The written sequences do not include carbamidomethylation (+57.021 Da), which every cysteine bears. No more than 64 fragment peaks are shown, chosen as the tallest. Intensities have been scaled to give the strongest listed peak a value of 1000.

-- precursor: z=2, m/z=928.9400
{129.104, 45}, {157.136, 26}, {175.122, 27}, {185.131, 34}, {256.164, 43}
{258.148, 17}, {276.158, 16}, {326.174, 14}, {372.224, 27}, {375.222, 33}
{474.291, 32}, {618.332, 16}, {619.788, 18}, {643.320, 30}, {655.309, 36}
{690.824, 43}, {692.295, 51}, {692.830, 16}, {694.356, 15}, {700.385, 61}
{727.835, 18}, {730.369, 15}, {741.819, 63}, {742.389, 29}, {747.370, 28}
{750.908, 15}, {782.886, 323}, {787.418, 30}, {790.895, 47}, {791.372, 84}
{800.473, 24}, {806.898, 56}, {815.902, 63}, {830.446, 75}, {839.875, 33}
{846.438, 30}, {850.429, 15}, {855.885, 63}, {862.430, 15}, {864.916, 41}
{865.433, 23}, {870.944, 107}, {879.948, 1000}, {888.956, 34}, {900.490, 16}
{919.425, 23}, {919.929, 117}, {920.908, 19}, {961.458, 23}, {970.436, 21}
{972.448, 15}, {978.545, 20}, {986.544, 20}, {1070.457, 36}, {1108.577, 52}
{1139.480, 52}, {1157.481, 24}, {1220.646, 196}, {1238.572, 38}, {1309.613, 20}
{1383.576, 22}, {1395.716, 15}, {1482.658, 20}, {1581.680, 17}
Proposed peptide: SSRRSS(+79.97)SELSPEVVEK, 0.30 or SSRRSSS(+79.97)ELSPEVVEK, 0.25 or SSRRS(+79.97)SSELSPEVVEK, 0.20 or SS(+79.97)RRSSSELSPEVVEK, 0.15
Same sequence; the site is what is uncertain.
Protein match: Serine/arginine repetitive matrix protein 2 (Srrm2, Q8BTI8)
Peak identities (best match):
mz,ion
879.948,precursor-H3PO4^2+
919.929,precursor-H2O^2+
791.372,b14^2+
741.819,b13^2+
855.885,b15^2+
700.385,y6
806.898,b15-H3PO4^2+
1139.480,b10-H2O
692.295,b12^2+
129.104,y1-H2O
1070.457,b9
375.222,y3
474.291,y4
643.320,b6-H3PO4
787.418,y7
742.389,b14-H3PO4^2+
1157.481,b10
1383.576,b12
1482.658,b13
258.148,y2-H2O
1581.680,b14
900.490,y8
276.158,y2
692.830,b13-H3PO4^2+
730.369,b7-H3PO4
326.174,internal-PEV

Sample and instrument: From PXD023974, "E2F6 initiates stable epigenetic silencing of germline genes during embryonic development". The sample derives from Mus musculus. The sample: strain: E14TG2a embryonic stem cells; material: nuclear extract; genotype: 3xHA-E2F6 expressing; treatment: anti-HA immunoprecipitation. Data acquired on Q Exactive Plus.